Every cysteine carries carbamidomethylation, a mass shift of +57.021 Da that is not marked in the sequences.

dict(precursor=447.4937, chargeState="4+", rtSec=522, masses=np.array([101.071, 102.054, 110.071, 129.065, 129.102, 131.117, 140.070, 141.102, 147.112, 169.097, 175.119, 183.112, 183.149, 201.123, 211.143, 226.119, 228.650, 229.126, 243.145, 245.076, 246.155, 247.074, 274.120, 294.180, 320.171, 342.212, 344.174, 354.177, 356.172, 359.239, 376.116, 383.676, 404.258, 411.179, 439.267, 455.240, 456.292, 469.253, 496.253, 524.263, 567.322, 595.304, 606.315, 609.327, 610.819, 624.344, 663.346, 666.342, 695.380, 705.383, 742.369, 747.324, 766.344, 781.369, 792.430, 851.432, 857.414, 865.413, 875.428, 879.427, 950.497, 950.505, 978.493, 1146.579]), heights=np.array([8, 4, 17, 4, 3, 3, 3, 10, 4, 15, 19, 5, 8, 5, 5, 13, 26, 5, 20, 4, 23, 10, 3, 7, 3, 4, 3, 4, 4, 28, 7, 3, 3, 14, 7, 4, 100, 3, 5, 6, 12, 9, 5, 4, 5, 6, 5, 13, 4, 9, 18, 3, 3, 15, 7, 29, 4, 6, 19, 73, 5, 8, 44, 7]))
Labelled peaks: [(101.071, "Q immonium"), (110.071, "H immonium"), (129.065, "AG internal"), (141.102, "PA-CO internal"), (169.097, "PA internal"), (175.119, "y1+"), (183.149, "PL-CO internal"), (211.143, "PL internal"), (226.119, "QP internal"), (228.650, "y4++"), (229.126, "y2-NH3+"), (246.155, "y2+"), (274.120, "b2+"), (342.212, "y3-NH3+"), (354.177, "PAGQ internal"), (356.172, "AFH internal"), (359.239, "y3+"), (411.179, "b3+"), (439.267, "y4-NH3+"), (455.240, "AFHV internal"), (456.292, "y4+"), (469.253, "HIAF internal"), (524.263, "b4+"), (567.322, "y5-NH3+"), (595.304, "b5+"), (624.344, "y6-NH3+"), (666.342, "b12++"), (695.380, "y7-NH3+"), (742.369, "b6+"), (792.430, "y8-NH3+"), (851.432, "a7+"), (879.427, "b7+"), (950.497, "a8+"), (978.493, "b8+"), (1146.579, "b10+")]
Assignment: LCHIAFHVPAGQPLAR (prob. 99%)
Elemental formula: C81H127N25O19S
Theoretical neutral mass: 1785.9461 Da
Error: -0.2 ppm
Intensity explained: 76%
Bonds covered: 12 of 15

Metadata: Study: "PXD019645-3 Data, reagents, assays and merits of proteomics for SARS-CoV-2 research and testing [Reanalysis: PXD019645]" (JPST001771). Sample details: material: cells. Cleavage enzyme: trypsin. The mass spectrometer used for acquisition was Orbitrap Fusion Lumos.